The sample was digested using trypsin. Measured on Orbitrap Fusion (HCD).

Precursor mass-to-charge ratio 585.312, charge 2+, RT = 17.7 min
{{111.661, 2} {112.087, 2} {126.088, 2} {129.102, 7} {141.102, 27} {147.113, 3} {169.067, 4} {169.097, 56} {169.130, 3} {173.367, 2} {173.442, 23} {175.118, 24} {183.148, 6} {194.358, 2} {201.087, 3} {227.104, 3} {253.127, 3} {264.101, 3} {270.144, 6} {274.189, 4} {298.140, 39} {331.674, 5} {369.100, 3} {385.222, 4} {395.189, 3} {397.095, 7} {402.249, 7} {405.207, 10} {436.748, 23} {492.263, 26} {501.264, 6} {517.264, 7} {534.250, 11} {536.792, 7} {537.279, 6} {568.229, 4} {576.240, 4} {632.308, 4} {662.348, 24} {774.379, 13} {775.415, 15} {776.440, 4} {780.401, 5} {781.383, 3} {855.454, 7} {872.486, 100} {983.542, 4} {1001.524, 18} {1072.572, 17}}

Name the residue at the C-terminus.
The residue is arginine (R).

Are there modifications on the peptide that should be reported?
No modification to report.

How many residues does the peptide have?
Residues: 10.

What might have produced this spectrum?
PAEPLKETER (prob. 0.99)

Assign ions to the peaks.
- y1 +R, 175.12
- y3 +TE, 405.21
- y4 +E, 534.25
- y5 +K, 662.35
- y5^2, 331.67
- y6 +L, 775.42
- y7 +P, 872.49
- y7^2, 436.75
- y8 +E, 1001.52
- y8^2, 501.26
- y9 +A, 1072.57
- y9^2, 536.79
- b2 +PA, 169.10
- b3 +E, 298.14
- b4 +P, 395.19
- y7-NH3, 855.45
- y8-H2O^2, 492.26
- a2, 141.10
- a3, 270.14
- int AE, 201.09
- int EP, 227.10
- imm. R-NH3, 112.09

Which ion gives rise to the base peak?
The identity of the m/z 872.486 peak is y7: the last 7 residues (PLKETER), charge 1+.

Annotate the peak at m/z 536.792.
The annotation at m/z 536.792 is y9^2, which stands for the last 9 residues (AEPLKETER), charge 2+.

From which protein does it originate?
Cell division protein FtsZ (ftsZ, D5RBA6), residues 332 to 341.